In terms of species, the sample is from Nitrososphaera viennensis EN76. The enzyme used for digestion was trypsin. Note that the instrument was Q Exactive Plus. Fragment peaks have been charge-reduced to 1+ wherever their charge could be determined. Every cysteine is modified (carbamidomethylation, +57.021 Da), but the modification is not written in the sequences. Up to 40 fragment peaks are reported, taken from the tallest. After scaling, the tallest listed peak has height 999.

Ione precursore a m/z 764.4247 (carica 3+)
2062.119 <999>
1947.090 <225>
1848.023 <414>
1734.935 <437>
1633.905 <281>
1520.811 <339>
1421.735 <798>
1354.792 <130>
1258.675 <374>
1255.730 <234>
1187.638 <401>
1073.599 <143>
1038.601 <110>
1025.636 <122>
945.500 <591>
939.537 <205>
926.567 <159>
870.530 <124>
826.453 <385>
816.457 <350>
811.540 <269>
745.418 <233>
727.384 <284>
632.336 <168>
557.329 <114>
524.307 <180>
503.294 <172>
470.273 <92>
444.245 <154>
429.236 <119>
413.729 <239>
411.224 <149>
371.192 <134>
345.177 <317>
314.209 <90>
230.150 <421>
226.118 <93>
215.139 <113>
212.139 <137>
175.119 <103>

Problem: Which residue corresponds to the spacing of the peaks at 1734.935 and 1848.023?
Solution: It works out to 113.088, which fits leucine or isoleucine (L/I) (residue mass 113.084).

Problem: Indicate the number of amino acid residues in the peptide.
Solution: 20 residues in total.

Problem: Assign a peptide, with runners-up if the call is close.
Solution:
* TKDVLTLVYANKEALENTIR | firm, 99%

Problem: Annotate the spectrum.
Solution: 175.119: y(1) | 503.294: y(4) | 632.336: y(5) | 745.418: y(6) | 816.457: y(7) | 945.500: y(8) | 1073.599: y(9) | 1187.638: y(10) | 1258.675: y(11) | 1421.735: y(12) | 1520.811: y(13) | 1633.905: y(14) | 1734.935: y(15) | 1848.023: y(16) | 1947.090: y(17) | 2062.119: y(18) | 230.150: b(2) | 345.177: b(3) | 444.245: b(4) | 557.329: b(5) | 870.530: b(8) | 212.139: b(2)-H2O | 215.139: internal-LT | 314.209: internal-VLT | 429.236: internal-DVLT

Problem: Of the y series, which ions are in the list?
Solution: y1, y4, y5, y6, y7, y8, y9, y10, y11, y12, y13, y14, y15, y16, y17 and y18.

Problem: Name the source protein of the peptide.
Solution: phosphoribosyl-AMP cyclohydrolase (hisI, A0A060HLE3), residues 27 to 46.

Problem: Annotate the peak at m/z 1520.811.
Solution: m/z 1520.811 = y(13); the last 13 residues (VYANKEALENTIR), charge 1+.

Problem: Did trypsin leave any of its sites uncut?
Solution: Missed after K2 and K12; count 2.